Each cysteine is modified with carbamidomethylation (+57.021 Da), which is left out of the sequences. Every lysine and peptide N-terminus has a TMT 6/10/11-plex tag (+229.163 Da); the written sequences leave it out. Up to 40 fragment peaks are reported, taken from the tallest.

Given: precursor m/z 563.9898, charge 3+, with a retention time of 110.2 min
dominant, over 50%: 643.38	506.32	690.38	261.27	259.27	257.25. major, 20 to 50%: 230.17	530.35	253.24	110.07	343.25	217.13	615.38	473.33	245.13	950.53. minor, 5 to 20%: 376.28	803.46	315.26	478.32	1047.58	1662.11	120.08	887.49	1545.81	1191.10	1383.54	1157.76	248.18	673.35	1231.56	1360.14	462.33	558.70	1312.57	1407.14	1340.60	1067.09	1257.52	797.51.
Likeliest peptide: IYHPFICGPK
Assignment confidence: very strong
Lower-ranked matches: none
Elemental formula: C75[13C]8H126N16[15N]2O17S | Calculated monoisotopic mass: 1688.9478 Da | Precursor error: -0.1 ppm | Share of listed intensity explained: 69% | Observed mass: 1688.948 Da
Peak identities: y1 +K (376.28) | y2 +P (473.33) | y3 +G (530.35) | y4 +C (690.38) | y5 +I (803.46) | y6 +F (950.53) | y7 +P (1047.58) | b1 +I (343.25) | b2 +Y (506.32) | b3 +H (643.38) | b5 +PF (887.49) | y4-NH3 (673.35) | a1 (315.26) | a2 (478.32) | a3 (615.38) | int PF-CO (217.13) | int PF (245.13) | imm. H (110.07) | imm. F (120.08) | intact tag (230.17)

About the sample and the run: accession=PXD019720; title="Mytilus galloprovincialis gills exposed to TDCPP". The sample is from Mytilus galloprovincialis. Sample conditions: run type: fraction series; material: gills; mixed conditions: control, solvent control (acetone) and TDCPP 10 µg/L at 7 and 28 days; extract: high pH reversed-phase peptide fraction; fraction: fraction 8. Proteins were proteolysed with trypsin. MS used: LTQ Orbitrap Elite.